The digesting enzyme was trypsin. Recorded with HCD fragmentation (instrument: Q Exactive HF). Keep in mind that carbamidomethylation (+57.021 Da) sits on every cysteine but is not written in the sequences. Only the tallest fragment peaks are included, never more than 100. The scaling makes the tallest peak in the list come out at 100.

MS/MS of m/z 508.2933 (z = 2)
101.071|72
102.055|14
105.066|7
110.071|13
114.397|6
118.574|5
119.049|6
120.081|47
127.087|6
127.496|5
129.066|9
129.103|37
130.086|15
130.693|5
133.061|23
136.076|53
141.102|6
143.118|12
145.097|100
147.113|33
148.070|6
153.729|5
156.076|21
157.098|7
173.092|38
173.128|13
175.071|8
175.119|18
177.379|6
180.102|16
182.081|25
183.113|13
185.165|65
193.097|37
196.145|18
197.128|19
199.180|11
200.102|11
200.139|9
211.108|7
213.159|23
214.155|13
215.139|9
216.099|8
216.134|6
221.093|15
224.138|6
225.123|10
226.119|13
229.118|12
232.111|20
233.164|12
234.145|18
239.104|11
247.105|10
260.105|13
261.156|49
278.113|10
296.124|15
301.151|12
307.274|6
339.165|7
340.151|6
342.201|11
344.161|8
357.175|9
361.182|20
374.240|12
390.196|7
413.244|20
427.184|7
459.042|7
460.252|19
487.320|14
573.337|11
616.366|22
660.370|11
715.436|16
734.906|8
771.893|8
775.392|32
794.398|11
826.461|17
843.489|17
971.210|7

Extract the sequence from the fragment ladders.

A neutral mass of 1014.572 Da follows from the precursor at m/z 508.2933 with charge 2+.

y ions: C-terminus first, starting mass water plus a proton (19.018):
y1 147.113: +128.095 = K
y2 261.156: +114.043 = N
y3 374.240: +113.084 = L/I
y4 487.320: +113.080 = L/I
y5 616.366: +129.046 = E
y6 715.436: +99.070 = V
y7 843.489: +128.053 = Q
What remains between the final y ion and the whole peptide (MH+)? 172.09 = a gap, perhaps A + T

b series, read from the N-terminus, beginning at a proton (1.007):
b2 173.092: +172.085 = a gap, perhaps A + T
b3 301.151: +128.059 = Q

Partial sequence: [172.085]QVELLNK. Leu and Ile weigh the same, so both are written L.

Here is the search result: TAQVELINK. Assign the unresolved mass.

TA weighs 172.085, for the gap of 172.085.
Whole peptide: calculated 1014.571 Da, measured 1014.572.

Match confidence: 99%
Matched peaks:
147.113: y1
261.156: y2
374.240: y3
487.320: y4
616.366: y5
715.436: y6
843.489: y7
173.092: b2
301.151: b3
129.103: y1-H2O
130.086: y1-NH3
826.461: y7-NH3
413.244: y7-H2O 2+
145.097: a2
342.201: int. VEL
101.071: immonium Q
102.055: immonium E
Further peaks fit a co-eluting peptide: QLDSIVGER (2+, m/z 508.77): y1 175.119, b3 357.175, y3 361.182, y4 460.252, y5 573.337, y6 660.370, y7 775.392